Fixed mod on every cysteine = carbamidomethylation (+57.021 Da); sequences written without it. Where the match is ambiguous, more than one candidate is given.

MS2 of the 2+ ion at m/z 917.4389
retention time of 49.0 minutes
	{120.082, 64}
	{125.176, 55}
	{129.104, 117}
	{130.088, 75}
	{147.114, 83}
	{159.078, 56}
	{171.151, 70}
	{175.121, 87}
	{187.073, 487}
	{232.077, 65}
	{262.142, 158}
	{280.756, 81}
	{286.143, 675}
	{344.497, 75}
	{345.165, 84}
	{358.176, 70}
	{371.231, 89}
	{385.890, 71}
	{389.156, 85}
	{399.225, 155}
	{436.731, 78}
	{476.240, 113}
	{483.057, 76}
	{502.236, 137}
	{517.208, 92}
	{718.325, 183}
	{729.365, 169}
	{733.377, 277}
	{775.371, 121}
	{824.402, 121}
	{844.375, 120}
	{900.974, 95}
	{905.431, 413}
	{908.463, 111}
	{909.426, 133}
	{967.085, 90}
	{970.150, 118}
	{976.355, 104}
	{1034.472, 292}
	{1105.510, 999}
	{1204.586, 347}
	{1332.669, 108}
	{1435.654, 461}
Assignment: EVICQVAEGDKEDVDK
Confidence in the match: firm
Runners-up: none in contention
Mods: only the fixed ones
Calculated monoisotopic mass: 1832.8462 Da
Matched intensity: 52%
Protein: Aldehyde dehydrogenase, mitochondrial (ALDH2, P05091)
Taxon: Homo sapiens
Annotated peaks:
	{120.082, 64} [none]
	{125.176, 55} [none]
	{129.104, 117} [y1-18]
	{130.088, 75} [y1-17]
	{147.114, 83} [y1]
	{159.078, 56} [int EG-28]
	{171.151, 70} [none]
	{175.121, 87} [none]
	{187.073, 487} [int EG]
	{232.077, 65} [none]
	{262.142, 158} [y2]
	{280.756, 81} [none]
	{286.143, 675} [none]
	{344.497, 75} [none]
	{345.165, 84} [none]
	{358.176, 70} [none]
	{371.231, 89} [none]
	{385.890, 71} [none]
	{389.156, 85} [none]
	{399.225, 155} [none]
	{436.731, 78} [none]
	{476.240, 113} [y4]
	{483.057, 76} [none]
	{502.236, 137} [b4]
	{517.208, 92} [none]
	{718.325, 183} [none]
	{729.365, 169} [b6]
	{733.377, 277} [y6]
	{775.371, 121} [none]
	{824.402, 121} [none]
	{844.375, 120} [b15^2]
	{900.974, 95} [none]
	{905.431, 413} [y8]
	{908.463, 111} [none]
	{909.426, 133} [none]
	{967.085, 90} [none]
	{970.150, 118} [none]
	{976.355, 104} [none]
	{1034.472, 292} [y9]
	{1105.510, 999} [y10]
	{1204.586, 347} [y11]
	{1332.669, 108} [none]
	{1435.654, 461} [none]

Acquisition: Source organism: Homo sapiens. The experiment used HCD for fragmentation.